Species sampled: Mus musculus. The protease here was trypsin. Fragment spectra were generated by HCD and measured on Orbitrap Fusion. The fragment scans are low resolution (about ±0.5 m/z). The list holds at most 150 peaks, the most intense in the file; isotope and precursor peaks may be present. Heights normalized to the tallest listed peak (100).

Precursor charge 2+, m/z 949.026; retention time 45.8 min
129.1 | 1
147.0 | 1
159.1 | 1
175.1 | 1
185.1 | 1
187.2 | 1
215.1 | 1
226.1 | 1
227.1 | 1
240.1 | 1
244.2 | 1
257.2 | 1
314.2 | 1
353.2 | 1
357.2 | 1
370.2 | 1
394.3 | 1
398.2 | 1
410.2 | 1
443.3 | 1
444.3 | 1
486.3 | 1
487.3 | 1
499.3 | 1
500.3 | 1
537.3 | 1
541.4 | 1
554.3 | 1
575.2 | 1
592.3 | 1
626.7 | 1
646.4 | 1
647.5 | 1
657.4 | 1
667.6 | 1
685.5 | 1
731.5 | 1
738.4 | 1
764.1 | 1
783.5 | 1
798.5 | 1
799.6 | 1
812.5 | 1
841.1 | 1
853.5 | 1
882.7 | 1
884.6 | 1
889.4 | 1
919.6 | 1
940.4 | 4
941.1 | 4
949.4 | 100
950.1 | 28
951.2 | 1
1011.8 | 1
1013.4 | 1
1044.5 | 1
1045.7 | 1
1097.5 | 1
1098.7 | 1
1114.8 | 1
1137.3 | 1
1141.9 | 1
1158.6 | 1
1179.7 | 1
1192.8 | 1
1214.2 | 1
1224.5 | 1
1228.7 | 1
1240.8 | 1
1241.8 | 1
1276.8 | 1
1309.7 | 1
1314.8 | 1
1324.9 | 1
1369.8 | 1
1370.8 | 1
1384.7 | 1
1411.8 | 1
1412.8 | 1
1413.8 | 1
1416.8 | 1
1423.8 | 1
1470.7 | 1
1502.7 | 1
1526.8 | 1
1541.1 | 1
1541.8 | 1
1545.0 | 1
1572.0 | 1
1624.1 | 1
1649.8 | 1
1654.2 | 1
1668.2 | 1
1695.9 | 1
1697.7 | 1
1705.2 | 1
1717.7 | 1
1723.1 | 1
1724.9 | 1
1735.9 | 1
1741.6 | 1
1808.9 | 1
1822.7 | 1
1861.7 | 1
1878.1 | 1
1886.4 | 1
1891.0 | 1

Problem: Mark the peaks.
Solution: 175.1 = y1 +R, 499.3 = y5, 646.4 = y6 +F, 783.5 = y7 +H, 882.7 = y8 +V, 1314.8 = y12, 1411.8 = y13 +P, 1541.1 = y14 +E, 357.2 = b3 +LSR, 486.3 = b4 +E, 1114.8 = b10, 1526.8 = b14, 764.1 = b14^2, 812.5 = b15^2 +P, 257.2 = y2-17, 353.2 = y3-18, 410.2 = y4-18, 1097.5 = b10-17, 940.4 = parent-18^2, 487.3 = b4 isotope, 1098.7 = b10-17 isotope

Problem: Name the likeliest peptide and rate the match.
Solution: LSREPSFVVVHFAGPVR, probability 99%

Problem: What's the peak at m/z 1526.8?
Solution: The identity of the m/z 1526.8 peak is b14: the first 14 residues (LSREPSFVVVHFAG), charge 1+.